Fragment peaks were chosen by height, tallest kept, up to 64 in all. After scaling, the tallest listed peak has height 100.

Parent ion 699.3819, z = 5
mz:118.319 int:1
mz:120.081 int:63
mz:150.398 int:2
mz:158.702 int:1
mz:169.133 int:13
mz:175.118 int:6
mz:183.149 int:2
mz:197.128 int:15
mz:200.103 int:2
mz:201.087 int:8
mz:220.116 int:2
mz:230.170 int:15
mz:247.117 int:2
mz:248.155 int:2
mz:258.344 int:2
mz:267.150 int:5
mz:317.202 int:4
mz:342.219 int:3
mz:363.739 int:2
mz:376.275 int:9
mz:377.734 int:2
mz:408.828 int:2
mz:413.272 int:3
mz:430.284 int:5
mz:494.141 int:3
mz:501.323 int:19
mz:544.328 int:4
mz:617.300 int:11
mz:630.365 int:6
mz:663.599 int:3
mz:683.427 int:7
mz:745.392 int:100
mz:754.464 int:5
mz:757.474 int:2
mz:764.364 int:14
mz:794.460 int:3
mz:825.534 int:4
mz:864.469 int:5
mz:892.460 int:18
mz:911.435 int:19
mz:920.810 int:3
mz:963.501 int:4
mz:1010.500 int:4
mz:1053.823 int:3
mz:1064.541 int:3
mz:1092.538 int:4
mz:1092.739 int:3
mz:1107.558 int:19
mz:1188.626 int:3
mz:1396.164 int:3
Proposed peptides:
1. [TMT6plex]-SLAEDFAEQPIK[TMT6plex]DAVITVPVFFNQAER	99%
Modified residues: a TMT 6/10/11-plex tag on the N-terminus and a TMT 6/10/11-plex tag on K12
Mass error: +0.7 ppm
Taxon: Homo sapiens
Measured neutral mass: 3491.873 Da
Labelled peaks:
| m/z | ion |
|---|---|
| 175.118 | y(1) |
| 617.300 | y(5) |
| 764.364 | y(6) |
| 911.435 | y(7) |
| 1010.500 | y(8) |
| 1107.558 | y(9) |
| 317.202 | b(1) |
| 430.284 | b(2) |
| 501.323 | b(3) |
| 630.365 | b(4) |
| 745.392 | b(5) |
| 892.460 | b(6) |
| 963.501 | b(7) |
| 1092.538 | b(8) |
| 864.469 | a(6) |
| 1064.541 | a(8) |
| 169.133 | int. VP-CO |
| 197.128 | int. VP |
| 200.103 | int. QA |
| 201.087 | int. AE |
| 413.272 | int. VITV |
| 544.328 | int. K[TMT6plex]DA |
| 683.427 | int. PIK[TMT6plex]D |
| 754.464 | int. PIK[TMT6plex]DA |
| 120.081 | imm(F) |
| 230.170 | tag ion |

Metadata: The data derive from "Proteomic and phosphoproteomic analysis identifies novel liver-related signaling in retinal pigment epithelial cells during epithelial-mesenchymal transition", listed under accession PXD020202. The sample originates from Homo sapiens. Urea lysis, reduction/alkylation, trypsin digestion, TMT 10-plex labelling, high-pH reversed-phase fractionation (24 global, 12 Fe3+-IMAC phospho fractions), nano C18 LC on Q Exactive, data-dependent HCD top 12. Conditions of this sample: strain: hiPSC-derived retinal pigment epithelium (from IMR-90 fibroblast iPSCs); material: cells. Protease for the digest: trypsin. The measurements were made on Q Exactive. Peaks come from MaxQuant's processed lists, in which most multiply charged fragments are given as 1+.